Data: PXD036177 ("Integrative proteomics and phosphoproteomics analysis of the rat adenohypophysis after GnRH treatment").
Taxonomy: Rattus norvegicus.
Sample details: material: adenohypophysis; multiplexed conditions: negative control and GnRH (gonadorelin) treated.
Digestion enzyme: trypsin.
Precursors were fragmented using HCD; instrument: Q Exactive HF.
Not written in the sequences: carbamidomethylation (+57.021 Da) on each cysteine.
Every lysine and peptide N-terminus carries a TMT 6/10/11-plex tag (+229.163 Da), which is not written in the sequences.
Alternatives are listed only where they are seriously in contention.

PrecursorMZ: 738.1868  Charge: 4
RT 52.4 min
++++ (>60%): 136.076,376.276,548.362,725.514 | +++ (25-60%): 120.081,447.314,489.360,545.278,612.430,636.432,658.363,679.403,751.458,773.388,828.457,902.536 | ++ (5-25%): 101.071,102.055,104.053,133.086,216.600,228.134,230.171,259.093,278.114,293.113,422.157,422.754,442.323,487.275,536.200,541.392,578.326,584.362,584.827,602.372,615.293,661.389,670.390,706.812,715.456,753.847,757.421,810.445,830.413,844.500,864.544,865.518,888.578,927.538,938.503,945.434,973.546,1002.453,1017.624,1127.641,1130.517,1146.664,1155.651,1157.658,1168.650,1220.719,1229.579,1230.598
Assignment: VLVALYEEPEKPTSALDFLK (prob. 0.99)
Monoisotopic mass: 2948.7083 Da | Mass error: +3.3 ppm | Bond coverage: 13 of 19 | Species: Rattus norvegicus
Fragment assignments:
m/z 376.276: y1+
m/z 725.514: b5+
m/z 136.076: immonium Y
m/z 902.536: y12++
m/z 612.430: b4+
m/z 120.081: immonium F
m/z 489.360: y2+
m/z 751.458: y4+
m/z 636.432: y3+
m/z 230.171: whole tag
m/z 293.113: int(YE)
m/z 102.055: immonium E
m/z 865.518: b11++
m/z 888.578: b6+
m/z 259.093: int(EE)
m/z 1146.664: b8+
m/z 541.392: b3+
m/z 584.362: int(PEK)
m/z 1017.624: b7+
m/z 422.157: int(YEE)
m/z 1157.658: b17++
m/z 1220.719: y9+
m/z 864.544: y5+
m/z 442.323: b2+
Likely interfering peptide: SSVVIEELSLVASPTLSPR/3 at m/z 738.43, with b4+ 602.372, y6+ 670.390, b5+ 715.456, y7+ 757.421, y8+ 828.457, b6+ 844.500, b7+ 973.546, y11+ 1127.641